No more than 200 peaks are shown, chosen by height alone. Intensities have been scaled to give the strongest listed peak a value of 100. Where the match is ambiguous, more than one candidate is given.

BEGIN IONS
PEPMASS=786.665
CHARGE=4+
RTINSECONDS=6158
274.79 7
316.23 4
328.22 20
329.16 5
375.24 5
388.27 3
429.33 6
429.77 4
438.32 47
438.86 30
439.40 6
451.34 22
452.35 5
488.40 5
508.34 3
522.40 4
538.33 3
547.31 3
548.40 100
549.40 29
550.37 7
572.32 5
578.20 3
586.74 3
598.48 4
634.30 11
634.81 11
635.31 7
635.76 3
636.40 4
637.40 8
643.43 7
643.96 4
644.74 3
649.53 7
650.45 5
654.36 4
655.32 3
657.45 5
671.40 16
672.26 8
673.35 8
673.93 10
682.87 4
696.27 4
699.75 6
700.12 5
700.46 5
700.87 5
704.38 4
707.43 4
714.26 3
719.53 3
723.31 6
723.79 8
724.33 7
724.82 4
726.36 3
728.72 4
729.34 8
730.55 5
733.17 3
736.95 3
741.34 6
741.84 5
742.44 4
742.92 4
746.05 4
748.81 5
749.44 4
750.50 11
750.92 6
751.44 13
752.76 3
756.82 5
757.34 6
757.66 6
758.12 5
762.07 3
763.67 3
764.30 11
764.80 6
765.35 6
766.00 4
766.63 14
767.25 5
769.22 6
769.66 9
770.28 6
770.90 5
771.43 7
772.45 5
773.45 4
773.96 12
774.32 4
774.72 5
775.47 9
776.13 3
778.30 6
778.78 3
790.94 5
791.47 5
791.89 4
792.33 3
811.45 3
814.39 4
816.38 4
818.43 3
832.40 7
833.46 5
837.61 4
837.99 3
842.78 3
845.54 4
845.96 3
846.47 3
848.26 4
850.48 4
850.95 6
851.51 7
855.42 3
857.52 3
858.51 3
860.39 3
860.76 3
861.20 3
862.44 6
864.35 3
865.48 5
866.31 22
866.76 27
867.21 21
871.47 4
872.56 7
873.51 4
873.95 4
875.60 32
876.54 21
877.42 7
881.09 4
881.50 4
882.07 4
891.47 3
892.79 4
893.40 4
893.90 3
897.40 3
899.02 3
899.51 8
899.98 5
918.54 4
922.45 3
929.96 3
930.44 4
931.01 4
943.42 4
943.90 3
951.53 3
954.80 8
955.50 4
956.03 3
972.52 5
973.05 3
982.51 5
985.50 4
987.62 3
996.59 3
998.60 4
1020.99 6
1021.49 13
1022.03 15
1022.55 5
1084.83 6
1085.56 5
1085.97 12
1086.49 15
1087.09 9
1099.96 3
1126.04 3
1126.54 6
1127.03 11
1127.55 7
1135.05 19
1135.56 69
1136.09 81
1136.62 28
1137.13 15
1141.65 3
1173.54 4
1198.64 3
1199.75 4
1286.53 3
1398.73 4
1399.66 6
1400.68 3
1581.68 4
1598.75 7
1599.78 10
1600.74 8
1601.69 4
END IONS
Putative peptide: (tmtpro)-DSSSMMQTLLTVTQNVEVPETPK(tmtpro) (prob. 0.90)
Modified residues: a TMTpro tag on the N-terminus and a TMTpro tag on K23
Monoisotopic mass: 3142.6387 Da
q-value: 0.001
Measured neutral mass: 3142.631 Da
Order not fixed by the main ion series: D1-M6, Q7-L10, T13-V16, P19-E20
Peak identities:
451.34	y1
548.40	y2
649.53	y3
875.60	y5
438.32	y5^2
943.42	b6
1398.73	b10
750.50	b11^2
1598.75	b12
1021.49	b16^2
1085.97	b17^2
1135.56	b18^2
1086.49	y7-NH3
452.35	y1+i
549.40	y2+i
876.54	y5+i

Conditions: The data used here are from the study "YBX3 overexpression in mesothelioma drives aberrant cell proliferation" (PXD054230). Derived from Homo sapiens. The sample: material: cultured cells; mixed conditions: mesothelioma patient-derived cell lines 7T, 8T, 13T and healthy primary control cells. The peptides come from proteins digested with trypsin. Fragmentation was carried out by CID, with Orbitrap Fusion Lumos as the instrument. Fragment tolerance: 0.5 m/z.